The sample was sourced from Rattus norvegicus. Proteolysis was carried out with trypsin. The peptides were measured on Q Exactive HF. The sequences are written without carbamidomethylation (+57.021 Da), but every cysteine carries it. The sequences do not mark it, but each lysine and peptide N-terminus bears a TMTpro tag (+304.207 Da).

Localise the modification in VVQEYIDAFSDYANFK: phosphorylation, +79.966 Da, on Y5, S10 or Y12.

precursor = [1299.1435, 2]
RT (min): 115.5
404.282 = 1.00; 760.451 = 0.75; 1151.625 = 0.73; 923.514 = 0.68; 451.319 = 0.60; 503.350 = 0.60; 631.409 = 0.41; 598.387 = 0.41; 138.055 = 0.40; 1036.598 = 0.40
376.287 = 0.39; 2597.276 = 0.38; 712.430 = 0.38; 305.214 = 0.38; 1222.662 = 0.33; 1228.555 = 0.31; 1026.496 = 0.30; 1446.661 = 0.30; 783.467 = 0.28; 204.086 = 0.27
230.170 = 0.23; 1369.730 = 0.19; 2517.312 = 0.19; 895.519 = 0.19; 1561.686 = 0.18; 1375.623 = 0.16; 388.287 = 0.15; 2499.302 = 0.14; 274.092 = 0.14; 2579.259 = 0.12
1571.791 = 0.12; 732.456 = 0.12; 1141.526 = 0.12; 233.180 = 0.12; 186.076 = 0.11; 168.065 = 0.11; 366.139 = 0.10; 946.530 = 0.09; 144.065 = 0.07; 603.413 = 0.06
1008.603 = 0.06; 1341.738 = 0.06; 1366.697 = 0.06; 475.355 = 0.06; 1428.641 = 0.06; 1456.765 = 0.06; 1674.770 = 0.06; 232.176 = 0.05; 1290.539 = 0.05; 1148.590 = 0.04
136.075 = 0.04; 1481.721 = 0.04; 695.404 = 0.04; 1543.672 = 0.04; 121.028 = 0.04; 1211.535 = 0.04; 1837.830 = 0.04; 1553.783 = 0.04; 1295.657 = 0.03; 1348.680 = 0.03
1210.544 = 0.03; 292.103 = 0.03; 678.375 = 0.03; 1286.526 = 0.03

Site: Y12. Peptide: VVQEYIDAFSDY[+79.9663]ANFK. When tested against y5 at 1026.496, y6 at 1141.526 and b11 at 1571.791, the placement at Y12 holds and the placement at S10 does not. For b5 at 923.514, b6 at 1036.598 and b7 at 1151.625, Y12 gives a match and placement on Y5 gives none.

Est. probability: 0.99
Labelled peaks:
- b1, 404.282
- b4, 760.451
- b7, 1151.625
- b5, 923.514
- y1, 451.319
- b2, 503.350
- b3, 631.409
- y2, 598.387
- b6, 1036.598
- a1, 376.287
- p, 2597.276
- y3, 712.430
- cleaved tag, 305.214
- b8, 1222.662
- y7, 1228.555
- y5, 1026.496
- y9, 1446.661
- y4, 783.467
- b9, 1369.730
- a5, 895.519
- y10, 1561.686
- y8, 1375.623
- b11, 1571.791
- a4, 732.456
- y6, 1141.526
- a3, 603.413
- a6, 1008.603
- a9, 1341.738
- a2, 475.355
- y9-H2O, 1428.641
- b10, 1456.765
- y11, 1674.770
- Imm-Y, 136.075
- y3-NH3, 695.404
- y10-H2O, 1543.672
- y7-NH3, 1211.535
- y12, 1837.830
- b11-H2O, 1553.783
- y7-H2O, 1210.544